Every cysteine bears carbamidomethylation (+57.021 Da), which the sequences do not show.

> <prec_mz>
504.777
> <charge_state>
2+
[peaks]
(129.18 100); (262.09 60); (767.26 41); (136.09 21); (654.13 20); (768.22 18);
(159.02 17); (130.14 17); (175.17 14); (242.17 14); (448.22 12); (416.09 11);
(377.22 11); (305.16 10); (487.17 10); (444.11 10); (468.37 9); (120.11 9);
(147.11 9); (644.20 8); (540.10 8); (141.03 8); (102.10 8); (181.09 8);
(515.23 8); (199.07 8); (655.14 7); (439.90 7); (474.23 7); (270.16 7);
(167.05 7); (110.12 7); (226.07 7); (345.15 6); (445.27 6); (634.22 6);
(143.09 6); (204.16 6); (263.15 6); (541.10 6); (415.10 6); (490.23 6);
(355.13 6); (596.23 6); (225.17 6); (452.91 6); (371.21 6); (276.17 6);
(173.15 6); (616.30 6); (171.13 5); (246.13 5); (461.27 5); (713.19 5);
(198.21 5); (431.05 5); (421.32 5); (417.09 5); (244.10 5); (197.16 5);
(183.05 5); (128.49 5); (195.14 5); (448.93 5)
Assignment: LKLNYN[Deamidated]SR [98%]
Modifications: deamidation on N6; Formula: C44H73N13O14; Intensity explained: 35%; Order taken from the database: none
Peak annotations: y2 (262.09) | y6 (767.26) | Imm-Y (136.09) | y5 (654.13) | y6 13C (768.22) | y1 (175.17) | b2 (242.17) | y7 2+ (448.22) | y3 (377.22) | y4 (540.10) | y5 13C (655.14) | b3 (355.13) | b2-NH3 (225.17) | y2-H2O (244.10)

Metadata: Sample from Plasmodium berghei anka. Conditions of this sample: strain: ANKA; extract: anti-HA co-immunoprecipitation. Fragment masses are of low resolution, good to about 0.5 m/z.